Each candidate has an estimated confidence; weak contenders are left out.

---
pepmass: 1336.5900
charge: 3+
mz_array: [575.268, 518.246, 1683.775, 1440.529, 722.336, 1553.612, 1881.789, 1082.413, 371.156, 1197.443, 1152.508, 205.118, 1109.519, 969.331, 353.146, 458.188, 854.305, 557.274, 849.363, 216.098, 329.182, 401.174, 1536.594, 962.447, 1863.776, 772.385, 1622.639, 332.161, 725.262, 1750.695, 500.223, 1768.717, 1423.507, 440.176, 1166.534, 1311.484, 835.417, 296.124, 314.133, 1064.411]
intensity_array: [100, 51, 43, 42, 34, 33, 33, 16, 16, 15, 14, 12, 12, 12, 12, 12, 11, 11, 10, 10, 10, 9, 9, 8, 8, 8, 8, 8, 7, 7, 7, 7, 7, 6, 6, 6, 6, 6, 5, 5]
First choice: YTDDTEEDLDNEISQLIDSQPFSSISDDLFGPSESV (90%)
Theoretical neutral mass: 4006.7491 Da; Precursor mass error: -0.2 ppm; Bonds covered: 17 of 35; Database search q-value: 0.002; Source protein: PDZ domain-containing protein 8 (PDZD8, Q8NEN9); Location: 1119-1154; Taxon: Homo sapiens; Observed mass: 4006.748 Da
Assigned peaks: y2 205.118; internal SQ 216.098; internal PSE-H2O 296.124; internal PSE 314.133; internal ISQ 329.182; internal PFS 332.161; internal GPSE 371.156; internal DLDN 458.188; y5 518.246; y6 575.268; y7 722.336; b6 725.262; y8 835.417; b7 854.305; b8 969.331; b9-H2O 1064.411; b9 1082.413; y11 1152.508; b10 1197.443; b11 1311.484; b12-NH3 1423.507; b12 1440.529; b13-NH3 1536.594; b13 1553.612; b14-H2O 1622.639; y16 1683.775; b15-H2O 1750.695; b15 1768.717; b16-H2O 1863.776; b16 1881.789

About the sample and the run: Source organism: Homo sapiens. The study identifies interaction partners of the ER protein PDZD8 and of Protrudin (ZFYVE27) to characterise an ER–late endosome membrane contact site. Endogenous proteins were immunoprecipitated from crosslinked HCT116 cells with anti-PDZD8 or anti-Protrudin antibodies, or without antibody as control, in three biological replicates each, and analysed by label-free mass spectrometry. Sample details: strain: HCT116; material: cells; treatment: DSP crosslinking; extract: immunoprecipitation, on-bead tryptic digest. Protease for the digest: trypsin. The spectra were recorded on Q Exactive Plus. Processing: isotope clusters collapsed and converted to charge 1; other peaks left as measured.